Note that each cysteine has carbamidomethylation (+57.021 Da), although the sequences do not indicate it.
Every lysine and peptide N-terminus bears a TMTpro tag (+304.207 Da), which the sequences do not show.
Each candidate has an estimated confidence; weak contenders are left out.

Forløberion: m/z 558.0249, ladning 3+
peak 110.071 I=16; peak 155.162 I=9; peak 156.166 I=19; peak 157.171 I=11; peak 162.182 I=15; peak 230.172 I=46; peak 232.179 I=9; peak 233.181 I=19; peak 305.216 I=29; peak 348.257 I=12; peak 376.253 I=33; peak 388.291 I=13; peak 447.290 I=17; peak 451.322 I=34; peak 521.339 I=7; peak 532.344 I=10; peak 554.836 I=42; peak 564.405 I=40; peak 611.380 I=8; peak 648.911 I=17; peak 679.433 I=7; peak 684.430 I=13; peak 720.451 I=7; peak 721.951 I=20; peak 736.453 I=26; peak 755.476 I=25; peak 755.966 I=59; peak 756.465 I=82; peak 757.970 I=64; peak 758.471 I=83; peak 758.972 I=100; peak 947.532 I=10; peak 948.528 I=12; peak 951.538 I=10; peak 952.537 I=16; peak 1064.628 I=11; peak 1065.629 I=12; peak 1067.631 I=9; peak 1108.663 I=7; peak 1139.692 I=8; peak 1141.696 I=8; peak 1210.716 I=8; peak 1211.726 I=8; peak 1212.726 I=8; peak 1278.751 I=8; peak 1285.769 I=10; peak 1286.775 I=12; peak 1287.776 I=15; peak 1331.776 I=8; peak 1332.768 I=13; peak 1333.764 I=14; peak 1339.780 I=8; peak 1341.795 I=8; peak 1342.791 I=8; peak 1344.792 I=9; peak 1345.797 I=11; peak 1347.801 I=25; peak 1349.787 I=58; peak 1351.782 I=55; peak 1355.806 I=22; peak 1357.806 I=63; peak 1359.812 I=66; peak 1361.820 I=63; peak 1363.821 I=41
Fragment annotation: 451.322 y1 +K, 564.405 y2 +L, 679.433 y3 +D, 736.453 y4 +G, 648.911 y7++ +AGK, 376.253 b1 +A, 447.290 b2 +A, 1108.663 b6, 554.836 b6++, 611.380 b7++ +L, 348.257 a1, 305.216 tag ion
Assignment: AAGKGDLK (confident, 99%)
Calculated mass: 1671.0501 Da; Bonds covered: 6 of 7; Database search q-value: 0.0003; Protein match: Filamin-C (FLNC, Q14315); Location: 696-703; Taxon: Homo sapiens; Residues the ladder does not order: G3-K4

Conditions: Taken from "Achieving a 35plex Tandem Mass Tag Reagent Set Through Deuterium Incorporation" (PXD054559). The sample under study is from Homo sapiens. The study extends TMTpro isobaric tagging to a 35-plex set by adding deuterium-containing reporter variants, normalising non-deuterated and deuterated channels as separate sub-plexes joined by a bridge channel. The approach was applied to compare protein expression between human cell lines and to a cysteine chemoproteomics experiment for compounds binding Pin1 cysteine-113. The sample: material: cells. Enzyme used for proteolysis: trypsin. These are HCD spectra.